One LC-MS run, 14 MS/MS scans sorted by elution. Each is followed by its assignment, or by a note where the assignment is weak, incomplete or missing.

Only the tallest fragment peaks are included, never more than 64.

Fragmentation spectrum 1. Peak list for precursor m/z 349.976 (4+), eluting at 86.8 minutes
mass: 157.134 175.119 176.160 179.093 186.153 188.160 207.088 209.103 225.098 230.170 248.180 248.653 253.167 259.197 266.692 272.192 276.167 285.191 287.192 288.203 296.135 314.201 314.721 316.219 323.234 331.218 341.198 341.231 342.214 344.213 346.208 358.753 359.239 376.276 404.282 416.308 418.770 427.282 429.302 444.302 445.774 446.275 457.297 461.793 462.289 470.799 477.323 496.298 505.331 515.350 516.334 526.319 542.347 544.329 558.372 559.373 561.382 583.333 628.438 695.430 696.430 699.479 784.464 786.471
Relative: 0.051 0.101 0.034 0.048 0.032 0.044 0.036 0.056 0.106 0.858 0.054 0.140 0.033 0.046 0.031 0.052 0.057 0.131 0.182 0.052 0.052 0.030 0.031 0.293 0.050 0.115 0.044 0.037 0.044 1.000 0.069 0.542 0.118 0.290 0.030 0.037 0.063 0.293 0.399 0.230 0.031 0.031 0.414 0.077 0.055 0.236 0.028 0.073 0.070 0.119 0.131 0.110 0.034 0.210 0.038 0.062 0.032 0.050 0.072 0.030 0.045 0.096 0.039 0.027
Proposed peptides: {"(tmt)-GGLSHALRK(tmt)": 0.99}
Modified residues: a TMT 6/10/11-plex tag on the N-terminus and a TMT 6/10/11-plex tag on K9
Elemental formula: C56[13C]8H111N17[15N]2O15
Calculated mass: 1395.8716 Da
Protein's organism: Homo sapiens
Matched peaks: internal SH-H2O 207.088, internal HA 209.103, internal SH 225.098, tag ion 230.170, a1 259.197, y2^2+ 266.692, y5^3+ 285.191, b1 287.192, internal SHA 296.135, y6^3+ 314.201, y3-NH3^2+ 314.721, a2 316.219, y3^2+ 323.234, b5^2+ 341.198, internal ALR 341.231, b2 344.213, y4^2+ 358.753, y1 376.276, y5-NH3^2+ 418.770, y5^2+ 427.282, a3 429.302, b3 457.297, y6-H2O^2+ 461.793, y6-NH3^2+ 462.289, y6^2+ 470.799, y2-NH3 515.350, a4 516.334, b4-H2O 526.319, b4 544.329, y3-NH3 628.438

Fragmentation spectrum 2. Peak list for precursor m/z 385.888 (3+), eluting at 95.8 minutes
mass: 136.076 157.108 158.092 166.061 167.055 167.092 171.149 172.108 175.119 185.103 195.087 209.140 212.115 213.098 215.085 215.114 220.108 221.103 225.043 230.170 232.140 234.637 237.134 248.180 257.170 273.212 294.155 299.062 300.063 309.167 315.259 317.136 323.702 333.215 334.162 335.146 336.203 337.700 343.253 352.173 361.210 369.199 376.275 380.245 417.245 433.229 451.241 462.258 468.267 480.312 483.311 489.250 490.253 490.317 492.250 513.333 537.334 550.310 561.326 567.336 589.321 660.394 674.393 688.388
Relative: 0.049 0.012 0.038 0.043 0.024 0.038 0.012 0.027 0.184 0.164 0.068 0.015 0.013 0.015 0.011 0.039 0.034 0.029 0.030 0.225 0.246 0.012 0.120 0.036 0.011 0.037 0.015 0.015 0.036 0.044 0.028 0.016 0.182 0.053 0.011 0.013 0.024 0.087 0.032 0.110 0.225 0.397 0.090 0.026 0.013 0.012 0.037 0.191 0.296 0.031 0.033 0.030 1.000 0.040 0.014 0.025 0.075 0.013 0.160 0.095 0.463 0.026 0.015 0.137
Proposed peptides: {"(tmt)-MEVVVHGR": 0.99}
Modified residues: a TMT 6/10/11-plex tag on the N-terminus
Elemental formula: C47[13C]4H87N14[15N]O13S
Calculated mass: 1154.6433 Da
Protein's organism: Homo sapiens
Matched peaks: y1-H2O 157.108, y1-NH3 158.092, internal HG-CO 167.092, y1 175.119, y3^2+ 185.103, internal HG 195.087, internal VH-CO 209.140, y2-NH3 215.114, tag ion 230.170, y2 232.140, y4^2+ 234.637, internal VH 237.134, internal VHG 294.155, a1 333.215, internal VVH 336.203, y3-NH3 352.173, b1 361.210, y3 369.199, y4-NH3 451.241, a2 462.258, y4 468.267, b2 490.253, y5-NH3 550.310, a3 561.326, y5 567.336, b3 589.321, a4 660.394, b4 688.388

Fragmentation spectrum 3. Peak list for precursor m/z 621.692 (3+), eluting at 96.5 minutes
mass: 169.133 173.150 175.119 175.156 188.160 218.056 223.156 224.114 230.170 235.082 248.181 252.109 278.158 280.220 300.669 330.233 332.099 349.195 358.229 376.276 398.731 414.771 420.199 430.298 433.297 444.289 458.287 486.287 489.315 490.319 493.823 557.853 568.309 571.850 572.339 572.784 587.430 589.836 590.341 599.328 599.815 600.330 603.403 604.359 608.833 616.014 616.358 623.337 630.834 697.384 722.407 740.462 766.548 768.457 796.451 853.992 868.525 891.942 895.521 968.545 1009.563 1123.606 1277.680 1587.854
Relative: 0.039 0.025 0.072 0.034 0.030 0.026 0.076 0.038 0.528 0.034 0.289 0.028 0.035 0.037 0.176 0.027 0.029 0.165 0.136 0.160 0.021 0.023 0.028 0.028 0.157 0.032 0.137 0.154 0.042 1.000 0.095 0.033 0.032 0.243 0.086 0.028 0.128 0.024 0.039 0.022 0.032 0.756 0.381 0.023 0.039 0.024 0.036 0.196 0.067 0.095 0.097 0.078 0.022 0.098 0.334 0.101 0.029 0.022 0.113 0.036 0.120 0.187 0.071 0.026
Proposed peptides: {"(tmt)-QQNPVVNNHIGGK(tmt)": 0.99}
Modified residues: a TMT 6/10/11-plex tag on the N-terminus and a TMT 6/10/11-plex tag on K13
Elemental formula: C75[13C]8H137N23[15N]2O23
Calculated mass: 1862.0528 Da
Protein's organism: Homo sapiens
Matched peaks: internal NH-CO 224.114, tag ion 230.170, internal NH 252.109, a1 330.233, b1 358.229, y1 376.276, y2 433.297, b2 486.287, y3 490.319, a3 572.339, b3 600.330, y4 603.403, precursor-NH3^3+ 616.014, b9^2+ 630.834, b4 697.384, y5 740.462, a5 768.457, b5 796.451, b6 895.521, y7 968.545, b7 1009.563, b8 1123.606

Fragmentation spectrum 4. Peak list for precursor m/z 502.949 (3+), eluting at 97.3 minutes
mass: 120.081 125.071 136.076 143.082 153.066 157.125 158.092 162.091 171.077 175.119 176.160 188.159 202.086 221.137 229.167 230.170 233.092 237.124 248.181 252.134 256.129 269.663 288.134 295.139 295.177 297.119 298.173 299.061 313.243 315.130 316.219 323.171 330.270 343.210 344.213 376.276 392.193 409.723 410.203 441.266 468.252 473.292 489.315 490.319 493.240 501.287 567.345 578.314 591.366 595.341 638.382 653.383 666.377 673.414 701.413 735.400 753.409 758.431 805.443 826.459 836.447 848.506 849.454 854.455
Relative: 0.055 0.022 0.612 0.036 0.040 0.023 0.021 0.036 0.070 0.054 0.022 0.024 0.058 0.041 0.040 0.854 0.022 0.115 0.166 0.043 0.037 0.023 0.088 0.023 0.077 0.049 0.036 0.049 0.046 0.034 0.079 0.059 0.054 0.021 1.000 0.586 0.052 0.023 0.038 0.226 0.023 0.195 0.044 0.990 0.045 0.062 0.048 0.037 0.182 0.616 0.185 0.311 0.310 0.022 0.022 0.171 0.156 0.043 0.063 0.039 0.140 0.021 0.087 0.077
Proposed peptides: {"(tmt)-NPPGASTYNK(tmt)": 0.99}
Modified residues: a TMT 6/10/11-plex tag on the N-terminus and a TMT 6/10/11-plex tag on K10
Elemental formula: C61[13C]8H109N15[15N]2O20
Calculated mass: 1505.8244 Da
Protein's organism: Homo sapiens
Matched peaks: imm(Y) 136.076, tag ion 230.170, internal PPG 252.134, a1 316.219, internal PPGA 323.171, b1 344.213, y1 376.276, internal PPGAS 410.203, b2 441.266, y2-NH3 473.292, y2 490.319, a4 567.345, b4-NH3 578.314, b4 595.341, a5 638.382, y3 653.383, b5 666.377, b6-H2O 735.400, b6 753.409, a7 826.459, b7-H2O 836.447, b7 854.455

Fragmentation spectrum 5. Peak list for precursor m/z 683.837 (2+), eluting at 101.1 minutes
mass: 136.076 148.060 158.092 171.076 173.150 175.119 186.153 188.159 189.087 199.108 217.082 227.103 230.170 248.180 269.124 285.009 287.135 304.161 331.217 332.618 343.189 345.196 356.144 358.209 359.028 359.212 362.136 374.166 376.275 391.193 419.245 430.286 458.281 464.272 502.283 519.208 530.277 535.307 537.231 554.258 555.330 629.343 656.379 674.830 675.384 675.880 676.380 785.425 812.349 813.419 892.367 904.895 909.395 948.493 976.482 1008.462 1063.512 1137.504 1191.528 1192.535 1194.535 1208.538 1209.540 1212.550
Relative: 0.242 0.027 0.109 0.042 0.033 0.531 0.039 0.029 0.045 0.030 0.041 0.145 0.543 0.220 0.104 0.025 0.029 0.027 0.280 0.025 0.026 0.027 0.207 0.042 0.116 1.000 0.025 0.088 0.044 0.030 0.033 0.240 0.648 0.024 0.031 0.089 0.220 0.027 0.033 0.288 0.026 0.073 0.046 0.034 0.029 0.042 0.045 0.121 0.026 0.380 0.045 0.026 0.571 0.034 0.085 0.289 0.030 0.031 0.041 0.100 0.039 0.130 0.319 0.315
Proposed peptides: {"(tmt)-EVPEEYSER": 0.99}
Modified residues: a TMT 6/10/11-plex tag on the N-terminus
Elemental formula: C56[13C]4H92N13[15N]O22
Calculated mass: 1365.6615 Da
Protein's organism: Homo sapiens
Matched peaks: imm(Y) 136.076, y1-NH3 158.092, y1 175.119, internal SE-CO 189.087, internal PE-CO 199.108, internal SE 217.082, internal PE 227.103, tag ion 230.170, y2-NH3 287.135, y2 304.161, a1 331.217, internal PEE 356.144, b1 359.212, y3-NH3 374.166, y3 391.193, a2 430.286, b2 458.281, internal PEEY 519.208, y4-NH3 537.231, y4 554.258, b3 555.330, precursor-H2O^2+ 674.830, a5 785.425, y6 812.349, b5 813.419, y7-NH3 892.367, y7 909.395, a6 948.493, b6 976.482, y8 1008.462, b7 1063.512

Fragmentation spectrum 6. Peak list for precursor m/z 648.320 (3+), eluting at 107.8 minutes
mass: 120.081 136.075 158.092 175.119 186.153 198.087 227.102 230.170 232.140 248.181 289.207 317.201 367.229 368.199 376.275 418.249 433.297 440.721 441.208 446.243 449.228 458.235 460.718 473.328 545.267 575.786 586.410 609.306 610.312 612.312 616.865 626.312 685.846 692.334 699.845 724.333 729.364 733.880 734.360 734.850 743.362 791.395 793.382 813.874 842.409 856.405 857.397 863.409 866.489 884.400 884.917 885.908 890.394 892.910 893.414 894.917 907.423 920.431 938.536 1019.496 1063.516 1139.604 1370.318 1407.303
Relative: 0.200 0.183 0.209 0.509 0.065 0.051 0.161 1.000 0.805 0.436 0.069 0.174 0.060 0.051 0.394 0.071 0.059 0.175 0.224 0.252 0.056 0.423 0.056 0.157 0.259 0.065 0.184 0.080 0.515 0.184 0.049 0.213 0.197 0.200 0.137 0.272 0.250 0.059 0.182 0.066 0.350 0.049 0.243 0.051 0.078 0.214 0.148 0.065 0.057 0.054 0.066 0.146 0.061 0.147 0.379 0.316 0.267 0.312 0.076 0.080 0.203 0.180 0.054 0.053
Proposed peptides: {"(tmt)-SEYDRGVNTFSPEGR": 0.99}
Modified residues: a TMT 6/10/11-plex tag on the N-terminus
Elemental formula: C80[13C]4H128N23[15N]O29
Calculated mass: 1941.9384 Da
Protein's organism: Homo sapiens
Matched peaks: imm(F) 120.081, imm(Y) 136.075, y1-NH3 158.092, y1 175.119, internal PE 227.102, tag ion 230.170, y2 232.140, a1 289.207, b1 317.201, a2 418.249, b5^2+ 440.721, y4-NH3 441.208, b2 446.243, y4 458.235, b6-NH3^2+ 460.718, y5 545.267, b8^2+ 575.786, b3 609.306, y11^2+ 610.312, b9^2+ 626.312, y6 692.334, b10^2+ 699.845, b4 724.333, b11-H2O^2+ 734.360, b11-NH3^2+ 734.850, b11^2+ 743.362, y7 793.382, y14^2+ 813.874, b13^2+ 856.405, b5-NH3 863.409, b14^2+ 884.917, y8-NH3 890.394, y8 907.423, b6-NH3 920.431, b7-NH3 1019.496, y10 1063.516

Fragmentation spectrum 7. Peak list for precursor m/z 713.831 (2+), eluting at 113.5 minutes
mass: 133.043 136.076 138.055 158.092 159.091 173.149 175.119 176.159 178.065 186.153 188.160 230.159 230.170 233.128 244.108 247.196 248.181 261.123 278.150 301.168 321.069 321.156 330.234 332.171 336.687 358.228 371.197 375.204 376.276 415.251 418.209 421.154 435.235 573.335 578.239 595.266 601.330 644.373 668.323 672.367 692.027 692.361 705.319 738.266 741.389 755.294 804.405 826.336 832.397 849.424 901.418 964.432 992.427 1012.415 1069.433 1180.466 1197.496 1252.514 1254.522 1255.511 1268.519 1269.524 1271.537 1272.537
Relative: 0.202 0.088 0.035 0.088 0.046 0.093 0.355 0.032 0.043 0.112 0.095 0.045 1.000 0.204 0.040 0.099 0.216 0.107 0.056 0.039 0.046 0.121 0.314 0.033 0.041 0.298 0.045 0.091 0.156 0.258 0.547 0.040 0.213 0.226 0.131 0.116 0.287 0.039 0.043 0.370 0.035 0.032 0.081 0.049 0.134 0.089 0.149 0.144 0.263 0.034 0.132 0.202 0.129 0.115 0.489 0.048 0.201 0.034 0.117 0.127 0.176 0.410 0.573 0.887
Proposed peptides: {"(tmt)-QGWAC(cam)C(cam)PYR": 0.99}
Modified residues: a TMT 6/10/11-plex tag on the N-terminus, carbamidomethylation on C5 and carbamidomethylation on C6
Elemental formula: C59[13C]4H92N17[15N]O16S2
Calculated mass: 1425.6485 Da
Protein's organism: Homo sapiens
Matched peaks: imm(C(cam)) 133.043, imm(Y) 136.076, y1-NH3 158.092, imm(W) 159.091, y1 175.119, tag ion 230.170, internal PY-CO 233.128, internal GW 244.108, internal PY 261.123, internal C(cam)C(cam) 321.069, y2-NH3 321.156, a1 330.234, b1 358.228, b2 415.251, y3-NH3 418.209, internal C(cam)PY 421.154, y3 435.235, a3 573.335, y4-NH3 578.239, y4 595.266, b3 601.330, a4 644.373, b4 672.367, precursor-NH3^2+ 705.319, y5-NH3 738.266, y5 755.294, a5 804.405, y6 826.336, b5 832.397, a6 964.432, b6 992.427, y7 1012.415, y8 1069.433

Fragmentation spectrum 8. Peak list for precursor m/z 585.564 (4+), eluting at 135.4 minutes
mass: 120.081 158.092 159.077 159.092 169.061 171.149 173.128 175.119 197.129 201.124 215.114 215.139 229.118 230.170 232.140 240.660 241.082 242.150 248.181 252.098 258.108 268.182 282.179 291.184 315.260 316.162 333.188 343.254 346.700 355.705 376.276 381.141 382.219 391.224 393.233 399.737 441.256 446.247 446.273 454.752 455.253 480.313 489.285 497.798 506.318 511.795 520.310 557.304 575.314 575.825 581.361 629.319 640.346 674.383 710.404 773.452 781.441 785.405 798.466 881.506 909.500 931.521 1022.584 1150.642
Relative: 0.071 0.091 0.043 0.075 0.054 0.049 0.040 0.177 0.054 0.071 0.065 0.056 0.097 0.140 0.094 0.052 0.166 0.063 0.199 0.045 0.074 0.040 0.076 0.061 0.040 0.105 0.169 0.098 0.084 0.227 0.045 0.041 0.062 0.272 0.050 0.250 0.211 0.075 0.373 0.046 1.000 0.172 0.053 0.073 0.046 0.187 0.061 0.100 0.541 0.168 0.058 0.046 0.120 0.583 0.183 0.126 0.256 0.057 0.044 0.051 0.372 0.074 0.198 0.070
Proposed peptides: {"(tmt)-LHTEAQIQEEGTVVELTGR": 0.99}
Modified residues: a TMT 6/10/11-plex tag on the N-terminus
Elemental formula: C97[13C]4H168N27[15N]O35
Calculated mass: 2338.2331 Da
Protein's organism: Homo sapiens
Matched peaks: y1-NH3 158.092, internal GT 159.077, internal TV-CO 173.128, y1 175.119, internal LT-H2O 197.129, internal TV 201.124, y2-NH3 215.114, internal LT 215.139, internal VE 229.118, tag ion 230.170, y2 232.140, b2^2+ 240.660, internal QI 242.150, internal QE 258.108, b3-H2O^2+ 282.179, b3^2+ 291.184, a1 315.260, y3-NH3 316.162, y3 333.188, b1 343.254, b4-H2O^2+ 346.700, b4^2+ 355.705, b5-H2O^2+ 382.219, b5^2+ 391.224, b6-H2O^2+ 446.247, y4 446.273, b6^2+ 455.253, b2 480.313, b7^2+ 511.795, y5-H2O 557.304, y5 575.314, b8^2+ 575.825, b3 581.361, b9^2+ 640.346, y6 674.383, b4 710.404, y7 773.452, b5 781.441, a6 881.506, b6 909.500, y9 931.521, b7 1022.584, b8 1150.642

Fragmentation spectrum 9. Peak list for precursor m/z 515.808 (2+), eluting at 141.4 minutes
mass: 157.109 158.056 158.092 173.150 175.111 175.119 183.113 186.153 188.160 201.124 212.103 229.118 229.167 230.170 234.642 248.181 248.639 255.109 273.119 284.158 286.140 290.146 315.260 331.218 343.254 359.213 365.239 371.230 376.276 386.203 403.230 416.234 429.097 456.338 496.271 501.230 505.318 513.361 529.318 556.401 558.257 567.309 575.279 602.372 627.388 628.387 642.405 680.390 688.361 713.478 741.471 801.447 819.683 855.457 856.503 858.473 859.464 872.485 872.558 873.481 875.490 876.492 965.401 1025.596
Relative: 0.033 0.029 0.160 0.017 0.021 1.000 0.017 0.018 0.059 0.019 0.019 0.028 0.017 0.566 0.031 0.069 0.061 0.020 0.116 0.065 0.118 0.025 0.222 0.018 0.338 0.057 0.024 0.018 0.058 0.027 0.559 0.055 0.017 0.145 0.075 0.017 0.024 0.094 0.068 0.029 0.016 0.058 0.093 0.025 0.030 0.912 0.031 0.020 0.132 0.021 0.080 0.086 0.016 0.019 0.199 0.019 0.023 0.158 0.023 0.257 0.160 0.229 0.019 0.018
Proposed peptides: {"(tmt)-LLGDLDR": 0.50, "(tmt)-ILGDIDR": 0.50}
The I/L forms fit the peaks equally well.
Matched peaks, taking the likeliest candidate: y1-H2O 157.109, y1-NH3 158.092, y1 175.119, internal DL-CO 201.124, internal DL 229.118, tag ion 230.170, y2-NH3 273.119, internal LGD 286.140, y2 290.146, a1 315.260, b1 343.254, y3-NH3 386.203, y3 403.230, b2 456.338, y4-NH3 501.230, b3 513.361, y5-NH3 558.257, y5 575.279, b4 628.387, y6 688.361, a5 713.478, b5 741.471, b6 856.503

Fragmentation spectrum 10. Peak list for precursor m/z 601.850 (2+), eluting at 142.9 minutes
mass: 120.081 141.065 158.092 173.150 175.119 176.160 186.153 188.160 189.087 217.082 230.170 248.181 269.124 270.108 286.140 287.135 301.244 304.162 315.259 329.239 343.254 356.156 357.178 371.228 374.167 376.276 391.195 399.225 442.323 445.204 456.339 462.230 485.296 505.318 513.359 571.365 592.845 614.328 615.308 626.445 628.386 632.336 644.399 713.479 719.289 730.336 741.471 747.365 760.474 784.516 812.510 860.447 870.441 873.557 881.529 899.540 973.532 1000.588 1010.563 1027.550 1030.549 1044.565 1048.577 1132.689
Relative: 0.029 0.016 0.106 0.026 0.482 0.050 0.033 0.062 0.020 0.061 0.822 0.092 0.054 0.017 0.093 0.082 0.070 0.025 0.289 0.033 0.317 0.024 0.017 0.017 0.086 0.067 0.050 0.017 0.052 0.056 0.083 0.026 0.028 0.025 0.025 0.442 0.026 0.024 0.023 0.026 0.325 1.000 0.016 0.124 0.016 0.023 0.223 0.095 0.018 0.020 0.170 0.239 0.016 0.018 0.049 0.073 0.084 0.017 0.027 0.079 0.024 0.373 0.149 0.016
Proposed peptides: {"(tmt)-LLELNSER": 0.95}
Modified residues: a TMT 6/10/11-plex tag on the N-terminus
Elemental formula: C49[13C]4H92N13[15N]O17
Calculated mass: 1201.6869 Da
Protein's organism: Homo sapiens
Matched peaks: y1-NH3 158.092, y1 175.119, tag ion 230.170, y2-NH3 287.135, y2 304.162, a1 315.259, b1 343.254, internal ELN 357.178, y3-NH3 374.167, y3 391.195, b2 456.339, precursor-H2O^2+ 592.845, y6-NH3 730.336, y6 747.365, a5 784.516, b5 812.510, y7 860.447, b6-H2O 881.529, b6 899.540, b7-H2O 1010.563

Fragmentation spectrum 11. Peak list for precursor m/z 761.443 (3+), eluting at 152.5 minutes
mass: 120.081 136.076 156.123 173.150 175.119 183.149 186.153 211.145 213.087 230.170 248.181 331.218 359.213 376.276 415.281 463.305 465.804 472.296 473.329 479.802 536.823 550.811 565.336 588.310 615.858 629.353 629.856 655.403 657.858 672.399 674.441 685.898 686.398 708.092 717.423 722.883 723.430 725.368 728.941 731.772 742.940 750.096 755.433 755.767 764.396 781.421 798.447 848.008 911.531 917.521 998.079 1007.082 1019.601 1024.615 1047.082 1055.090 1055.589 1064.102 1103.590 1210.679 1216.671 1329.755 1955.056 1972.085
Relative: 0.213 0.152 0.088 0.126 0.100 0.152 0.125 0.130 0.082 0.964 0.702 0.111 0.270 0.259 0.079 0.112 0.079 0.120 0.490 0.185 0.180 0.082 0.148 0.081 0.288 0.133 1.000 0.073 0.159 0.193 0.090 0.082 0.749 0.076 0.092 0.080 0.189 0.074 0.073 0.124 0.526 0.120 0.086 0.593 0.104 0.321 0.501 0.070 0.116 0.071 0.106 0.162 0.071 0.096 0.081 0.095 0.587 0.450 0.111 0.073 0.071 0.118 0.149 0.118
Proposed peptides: {"(tmt)-ELK(tmt)ENGELLPILRGEN": 0.99}
Modified residues: a TMT 6/10/11-plex tag on the N-terminus and a TMT 6/10/11-plex tag on K3
Elemental formula: C95[13C]8H174N24[15N]2O31
Calculated mass: 2281.3047 Da
Protein's organism: Homo sapiens
Matched peaks: tag ion 230.170, a1 331.218, b1 359.213, b3^2+ 415.281, b2 472.296, b4^2+ 479.802, b5^2+ 536.823, b6^2+ 565.336, y5 588.310, b7^2+ 629.856, b8^2+ 686.398, b9^2+ 742.940, precursor-H2O^3+ 755.433, precursor-NH3^3+ 755.767, y7-NH3 781.421, y7 798.447, b11^2+ 848.008, y8 911.531, y9 1024.615, y11 1210.679

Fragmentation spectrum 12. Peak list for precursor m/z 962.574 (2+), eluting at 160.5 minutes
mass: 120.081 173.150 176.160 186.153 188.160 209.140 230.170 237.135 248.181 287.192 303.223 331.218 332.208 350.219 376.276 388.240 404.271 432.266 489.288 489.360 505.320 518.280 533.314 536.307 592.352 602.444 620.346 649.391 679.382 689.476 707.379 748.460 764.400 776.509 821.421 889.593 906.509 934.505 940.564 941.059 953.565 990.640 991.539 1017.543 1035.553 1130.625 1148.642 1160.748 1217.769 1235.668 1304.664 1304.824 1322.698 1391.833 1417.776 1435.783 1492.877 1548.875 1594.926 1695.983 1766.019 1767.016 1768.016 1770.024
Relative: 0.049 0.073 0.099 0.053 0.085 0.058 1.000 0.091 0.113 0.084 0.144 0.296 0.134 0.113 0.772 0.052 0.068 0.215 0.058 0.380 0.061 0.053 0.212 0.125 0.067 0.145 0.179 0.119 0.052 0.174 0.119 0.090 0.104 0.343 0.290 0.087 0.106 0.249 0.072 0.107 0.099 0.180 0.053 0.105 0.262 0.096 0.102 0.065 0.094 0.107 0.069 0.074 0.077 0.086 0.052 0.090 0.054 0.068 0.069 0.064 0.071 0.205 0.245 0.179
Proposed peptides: {"(tmt)-TTTSSGGLTISSLLK(tmt)": 0.99}
Modified residues: a TMT 6/10/11-plex tag on the N-terminus and a TMT 6/10/11-plex tag on K15
Elemental formula: C78[13C]8H152N18[15N]2O28
Calculated mass: 1923.1294 Da
Protein's organism: Homo sapiens
Matched peaks: tag ion 230.170, a1 303.223, b1 331.218, y1 376.276, a2 404.271, b2 432.266, y2 489.360, a3 505.320, b3 533.314, a4 592.352, y3 602.444, b4 620.346, a5 679.382, y4 689.476, b5 707.379, b6 764.400, y5 776.509, b7 821.421, y6 889.593, a8 906.509, b8 934.505, precursor-H2O^2+ 953.565, y7 990.640, b9-H2O 1017.543, b9 1035.553, b10-H2O 1130.625, b10 1148.642, y9 1160.748, y10 1217.769, b11 1235.668, b12 1322.698, y12 1391.833, b13-H2O 1417.776, b13 1435.783, y13 1492.877, b14 1548.875

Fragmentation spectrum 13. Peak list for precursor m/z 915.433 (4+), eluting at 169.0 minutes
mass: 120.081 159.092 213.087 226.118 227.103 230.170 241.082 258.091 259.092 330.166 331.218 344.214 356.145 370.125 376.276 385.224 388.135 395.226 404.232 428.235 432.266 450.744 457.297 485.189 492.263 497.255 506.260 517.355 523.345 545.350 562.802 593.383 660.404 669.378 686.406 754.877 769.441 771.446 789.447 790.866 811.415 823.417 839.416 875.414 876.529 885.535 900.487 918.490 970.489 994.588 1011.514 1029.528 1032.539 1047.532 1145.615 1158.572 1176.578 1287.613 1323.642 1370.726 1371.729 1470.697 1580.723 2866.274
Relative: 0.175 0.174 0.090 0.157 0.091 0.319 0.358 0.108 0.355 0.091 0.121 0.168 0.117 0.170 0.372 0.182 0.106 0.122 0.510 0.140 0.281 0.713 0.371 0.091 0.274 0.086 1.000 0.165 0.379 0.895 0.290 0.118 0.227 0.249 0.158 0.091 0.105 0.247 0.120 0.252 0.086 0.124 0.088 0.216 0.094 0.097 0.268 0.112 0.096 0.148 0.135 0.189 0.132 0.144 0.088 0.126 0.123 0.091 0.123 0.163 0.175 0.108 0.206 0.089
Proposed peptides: {"(tmt)-NLPDMM(ox)QLWSEIFNNPC(cam)FEEEEHFK(tmt)": 0.50, "(tmt)-NLPDM(ox)MQLWSEIFNNPC(cam)FEEEEHFK(tmt)": 0.50}
Positional isomers that this scan does not fully resolve.
Protein's organism: Homo sapiens
Matched peaks, taking the likeliest candidate: imm(F) 120.081, imm(W) 159.092, tag ion 230.170, internal SEI 330.166, b1 344.214, internal EEE-H2O 370.125, y1 376.276, internal EEE 388.135, y4^2+ 395.226, y5-H2O^2+ 450.744, b2 457.297, y2 523.345, y3 660.404, b4 669.378, y4 789.447, y10^2+ 790.866, y5-H2O 900.487, y5 918.490, b7-CH4SO 1011.514, y6-H2O 1029.528, y6 1047.532, y7-H2O 1158.572, y7 1176.578, y8 1323.642, y10 1580.723

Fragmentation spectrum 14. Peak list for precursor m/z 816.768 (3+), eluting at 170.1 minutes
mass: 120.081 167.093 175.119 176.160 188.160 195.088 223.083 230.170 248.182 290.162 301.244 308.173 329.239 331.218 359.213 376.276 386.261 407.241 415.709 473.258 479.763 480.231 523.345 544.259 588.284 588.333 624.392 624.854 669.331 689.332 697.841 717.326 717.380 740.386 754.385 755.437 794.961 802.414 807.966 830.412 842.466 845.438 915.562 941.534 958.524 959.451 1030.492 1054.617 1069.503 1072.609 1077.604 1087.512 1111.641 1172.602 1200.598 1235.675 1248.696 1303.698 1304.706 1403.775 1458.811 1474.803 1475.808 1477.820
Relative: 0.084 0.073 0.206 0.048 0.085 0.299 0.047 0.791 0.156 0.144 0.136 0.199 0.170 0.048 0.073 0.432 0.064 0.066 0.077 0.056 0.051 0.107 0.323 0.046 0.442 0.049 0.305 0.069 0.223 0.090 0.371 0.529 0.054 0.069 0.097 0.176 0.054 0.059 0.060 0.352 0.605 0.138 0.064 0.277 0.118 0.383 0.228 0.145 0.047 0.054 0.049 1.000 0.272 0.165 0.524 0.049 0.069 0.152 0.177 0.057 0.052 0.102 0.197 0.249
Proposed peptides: {"(tmt)-ENDEIEAGIHGLVSMTFK(tmt)": 0.99}
Modified residues: a TMT 6/10/11-plex tag on the N-terminus and a TMT 6/10/11-plex tag on K18
Elemental formula: C102[13C]8H176N24[15N]2O34S
Calculated mass: 2447.2772 Da
Protein's organism: Homo sapiens
Matched peaks: imm(F) 120.081, internal HG-CO 167.093, internal HG 195.088, tag ion 230.170, internal GIH 308.173, a1 331.218, b1 359.213, y1 376.276, internal HGLV 407.241, b2 473.258, y2 523.345, b3 588.284, y3 624.392, y9^2+ 624.854, b10^2+ 669.331, b11-NH3^2+ 689.332, b11^2+ 697.841, b4 717.326, b12^2+ 754.385, y4 755.437, a5 802.414, b5 830.412, y5 842.466, y6 941.534, b6 959.451, b7 1030.492, y7 1054.617, b8-H2O 1069.503, b8 1087.512, y8 1111.641, a9 1172.602, b9 1200.598, y9 1248.696

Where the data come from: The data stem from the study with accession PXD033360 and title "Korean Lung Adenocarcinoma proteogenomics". The origin of the sample is Homo sapiens. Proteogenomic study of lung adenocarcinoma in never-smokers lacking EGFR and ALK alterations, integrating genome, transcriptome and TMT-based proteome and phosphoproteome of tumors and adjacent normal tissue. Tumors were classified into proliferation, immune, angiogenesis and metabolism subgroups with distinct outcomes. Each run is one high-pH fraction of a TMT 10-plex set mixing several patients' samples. Experimental condition: material: lung tissue; clinical group: never-smoker lung adenocarcinoma without EGFR or ALK alteration; extract: tryptic peptides, high-pH reversed-phase fraction, global proteome; fraction: 20. enzyme=trypsin. Fragmentation by HCD; spectra measured on Q Exactive.